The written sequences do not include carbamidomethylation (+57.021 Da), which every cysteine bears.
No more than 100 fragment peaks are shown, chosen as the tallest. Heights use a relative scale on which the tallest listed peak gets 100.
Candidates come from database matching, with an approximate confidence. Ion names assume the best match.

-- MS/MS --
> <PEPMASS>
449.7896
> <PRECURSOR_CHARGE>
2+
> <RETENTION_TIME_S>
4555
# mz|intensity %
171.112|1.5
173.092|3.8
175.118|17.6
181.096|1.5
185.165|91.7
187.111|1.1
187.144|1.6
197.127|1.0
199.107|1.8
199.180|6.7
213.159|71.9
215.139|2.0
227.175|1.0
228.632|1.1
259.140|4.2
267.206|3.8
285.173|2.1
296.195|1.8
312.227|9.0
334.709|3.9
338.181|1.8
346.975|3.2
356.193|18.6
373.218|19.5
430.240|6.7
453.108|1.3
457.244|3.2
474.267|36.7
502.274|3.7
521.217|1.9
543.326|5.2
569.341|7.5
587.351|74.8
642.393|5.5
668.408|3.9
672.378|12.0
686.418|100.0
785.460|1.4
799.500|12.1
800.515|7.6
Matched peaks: 686.418 = y6 | 185.165 = a2 | 587.351 = y5 | 213.159 = b2 | 474.267 = y4 | 373.218 = y3 | 356.193 = y3-NH3 | 175.118 = y1 | 799.500 = y7 | 312.227 = b3 | 569.341 = y5-H2O | 259.140 = y2-NH3 | 334.709 = y6-H2O²⁺ | 668.408 = y6-H2O | 457.244 = y4-NH3 | 285.173 = y5-H2O²⁺ | 215.139 = internal-LT | 199.107 = internal-TP | 187.144 = internal-LT-CO | 171.112 = internal-TP-CO | 181.096 = internal-TP-H2O | 228.632 = y4-H2O²⁺ | 197.127 = internal-LT-H2O
Leading candidate: VLVLTPTR, high
Modifications: none; Monoisotopic mass: 897.5648 Da; Precursor mass error: -0.1 ppm; Bonds covered: 6 of 7; Protein match: ATP-dependent RNA helicase RhlE (rhlE, Q9I689); Taxon: Pseudomonas aeruginosa; Residues whose order the peaks leave open: P6-T7

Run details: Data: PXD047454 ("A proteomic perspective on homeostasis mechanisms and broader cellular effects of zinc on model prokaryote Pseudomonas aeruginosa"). The analysed material came from Pseudomonas aeruginosa PAO1. Sample conditions: material: cells; medium: M9 minimal medium; time: 16 h (mid-log phase). Digestion of the proteins employed trypsin. The measurements were made on Q Exactive.